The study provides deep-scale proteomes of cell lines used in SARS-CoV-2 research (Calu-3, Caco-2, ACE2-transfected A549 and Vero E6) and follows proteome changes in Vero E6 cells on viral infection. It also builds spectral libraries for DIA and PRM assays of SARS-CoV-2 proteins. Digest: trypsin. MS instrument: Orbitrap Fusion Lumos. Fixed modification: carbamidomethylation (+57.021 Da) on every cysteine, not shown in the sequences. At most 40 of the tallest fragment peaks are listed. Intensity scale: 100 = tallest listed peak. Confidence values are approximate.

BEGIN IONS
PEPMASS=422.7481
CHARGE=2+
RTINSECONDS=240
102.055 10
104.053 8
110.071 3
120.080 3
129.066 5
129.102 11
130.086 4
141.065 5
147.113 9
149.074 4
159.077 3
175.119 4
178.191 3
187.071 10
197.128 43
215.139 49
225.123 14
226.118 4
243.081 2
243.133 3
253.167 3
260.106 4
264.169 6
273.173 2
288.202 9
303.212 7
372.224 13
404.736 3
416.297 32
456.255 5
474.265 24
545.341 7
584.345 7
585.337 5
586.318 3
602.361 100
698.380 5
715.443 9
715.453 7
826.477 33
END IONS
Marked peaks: 147.113 -> y1 +K; 303.212 -> y2 +R; 416.297 -> y3 +L; 545.341 -> y4 +E; 273.173 -> y4++; 602.361 -> y5 +G; 715.443 -> y6 +L; 243.133 -> b2 +EL; 698.380 -> b6; 129.102 -> y1-H2O; 130.086 -> y1-NH3; 264.169 -> y4-H2O++; 584.345 -> y5-H2O; 585.337 -> y5-NH3; 225.123 -> b2-H2O; 102.055 -> a1; 215.139 -> a2; 159.077 -> internal GE-CO; 187.071 -> internal GE; 456.255 -> internal GELR
Likeliest peptide: ELGELRK, probability 0.95
Formula: C36H65N11O12
Backbone bonds with an ion: 6 of 6